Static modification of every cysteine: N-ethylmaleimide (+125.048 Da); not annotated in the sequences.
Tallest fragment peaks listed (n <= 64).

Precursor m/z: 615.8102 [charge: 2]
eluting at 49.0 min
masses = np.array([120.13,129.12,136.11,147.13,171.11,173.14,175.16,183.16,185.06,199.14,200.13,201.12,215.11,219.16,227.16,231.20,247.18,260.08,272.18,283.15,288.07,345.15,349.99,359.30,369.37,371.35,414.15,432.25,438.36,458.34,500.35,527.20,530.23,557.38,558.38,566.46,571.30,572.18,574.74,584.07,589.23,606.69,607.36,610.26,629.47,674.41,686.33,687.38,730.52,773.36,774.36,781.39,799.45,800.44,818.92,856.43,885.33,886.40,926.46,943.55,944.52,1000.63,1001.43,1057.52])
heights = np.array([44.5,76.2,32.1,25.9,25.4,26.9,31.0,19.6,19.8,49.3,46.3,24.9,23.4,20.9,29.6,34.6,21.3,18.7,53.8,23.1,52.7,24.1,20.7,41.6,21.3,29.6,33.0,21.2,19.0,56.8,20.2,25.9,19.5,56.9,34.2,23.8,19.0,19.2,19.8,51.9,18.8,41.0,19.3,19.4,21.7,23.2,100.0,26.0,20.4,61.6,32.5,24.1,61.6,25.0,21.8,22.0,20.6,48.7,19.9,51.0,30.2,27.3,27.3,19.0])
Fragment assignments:
- y1, 175.16
- y2, 272.18
- y3, 371.35
- y4, 458.34
- y5, 557.38
- y6, 686.33
- y7, 799.45
- y8, 886.40
- y9, 943.55
- y10, 1000.63
- y11, 1057.52
- b2, 231.20
- b3, 288.07
- b4, 345.15
- b5, 432.25
- b7, 674.41
- b8, 773.36
- b5-18, 414.15
- b6-18, 527.20
- a3, 260.08
- precursor-18^2, 606.69
- y6 iso1, 687.38
- b8 iso1, 774.36
- y7 iso1, 800.44
- y9 iso1, 944.52
Call: (+42.01)-MGGGSIEVSVPR
Reliability: strong, 90%
PTMs: acetylation on the N-terminus; Calculated monoisotopic mass: 1229.6074 Da; Precursor mass error: -1.3 ppm; Share of listed intensity explained: 48%; Protein: Far upstream element-binding protein 3 (FUBP3, Q96I24); Residues: 251-262; Measured neutral mass: 1229.606 Da

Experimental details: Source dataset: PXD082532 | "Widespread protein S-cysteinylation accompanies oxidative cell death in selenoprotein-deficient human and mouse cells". The study covers Homo sapiens and Mus musculus. Sample details: extract: in-gel tryptic digest. Proteins were cut into peptides with trypsin. Instrument used: Orbitrap Fusion Lumos. Fragmentation used: HCD. Fragment tolerance: 0.5 m/z.